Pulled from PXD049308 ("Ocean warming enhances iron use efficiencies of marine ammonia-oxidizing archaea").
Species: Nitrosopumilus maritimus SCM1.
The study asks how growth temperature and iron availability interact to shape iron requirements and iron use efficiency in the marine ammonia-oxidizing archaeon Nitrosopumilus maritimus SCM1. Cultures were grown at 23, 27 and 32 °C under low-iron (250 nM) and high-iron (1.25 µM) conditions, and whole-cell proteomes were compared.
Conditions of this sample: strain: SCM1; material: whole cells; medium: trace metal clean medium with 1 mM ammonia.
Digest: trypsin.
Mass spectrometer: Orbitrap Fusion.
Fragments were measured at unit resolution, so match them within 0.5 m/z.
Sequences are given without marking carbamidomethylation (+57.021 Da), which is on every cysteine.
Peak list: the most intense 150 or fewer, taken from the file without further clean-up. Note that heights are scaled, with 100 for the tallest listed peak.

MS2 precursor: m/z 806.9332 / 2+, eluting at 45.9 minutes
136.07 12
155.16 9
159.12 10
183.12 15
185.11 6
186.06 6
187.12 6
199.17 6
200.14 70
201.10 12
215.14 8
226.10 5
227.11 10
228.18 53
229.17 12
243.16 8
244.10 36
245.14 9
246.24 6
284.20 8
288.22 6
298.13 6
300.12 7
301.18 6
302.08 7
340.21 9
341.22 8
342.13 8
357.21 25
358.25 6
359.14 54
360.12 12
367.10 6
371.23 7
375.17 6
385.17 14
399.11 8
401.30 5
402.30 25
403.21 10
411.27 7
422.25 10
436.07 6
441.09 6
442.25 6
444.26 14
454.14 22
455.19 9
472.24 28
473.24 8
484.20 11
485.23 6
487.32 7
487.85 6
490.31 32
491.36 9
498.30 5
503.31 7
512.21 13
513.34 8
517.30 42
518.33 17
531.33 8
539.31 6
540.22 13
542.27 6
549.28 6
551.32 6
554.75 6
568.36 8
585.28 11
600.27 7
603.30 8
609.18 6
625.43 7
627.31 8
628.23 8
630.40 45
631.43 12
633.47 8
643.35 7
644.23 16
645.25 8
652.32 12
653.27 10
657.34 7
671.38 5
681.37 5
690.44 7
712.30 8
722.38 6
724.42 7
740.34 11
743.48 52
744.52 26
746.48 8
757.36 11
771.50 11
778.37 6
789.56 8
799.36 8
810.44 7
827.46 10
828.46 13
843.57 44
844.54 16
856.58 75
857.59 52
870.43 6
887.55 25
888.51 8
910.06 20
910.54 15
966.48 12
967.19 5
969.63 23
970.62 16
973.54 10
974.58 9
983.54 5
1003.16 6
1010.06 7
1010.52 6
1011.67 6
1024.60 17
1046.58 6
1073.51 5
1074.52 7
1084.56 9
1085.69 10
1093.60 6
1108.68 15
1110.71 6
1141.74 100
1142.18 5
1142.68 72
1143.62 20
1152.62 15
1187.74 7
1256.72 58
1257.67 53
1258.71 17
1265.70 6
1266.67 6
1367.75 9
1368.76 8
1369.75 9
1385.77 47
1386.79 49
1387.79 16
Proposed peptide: NLEDGDILLLDNLR
How sure: 99%
Alternative assignments: none
Mods: none
Chemical formula: C69H117N19O25
Calculated mass: 1611.8468 Da
Precursor mass error: +3.1 ppm
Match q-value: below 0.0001
Precursor neutral mass: 1611.852 Da
Order not fixed by the main ion series: N1-L2, L13-R14
Assignments: y2 288.22, y3 402.30, y4 517.30, y5 630.40, y6 743.48, y7 856.58, y8 969.63, y9 1084.56, y10 1141.74, y11 1256.72, y12 1385.77, b2 228.18, b3 357.21, b4 472.24, b6 644.23, b7 757.36, b8 870.43, b9 983.54, y12-H2O 1367.75, b3-NH3 340.21, b4-H2O 454.14, b5-NH3 512.21, b6-NH3 627.31, b7-NH3 740.34, b9-NH3 966.48, a2 200.14, a4 444.26, b3 isotope 358.25, b4 isotope 473.24, y4 isotope 518.33, y5 isotope 631.43, b6 isotope 645.25, y6 isotope 744.52, y7 isotope 857.59, y8 isotope 970.62, y11 isotope 1257.67, y12 isotope 1386.79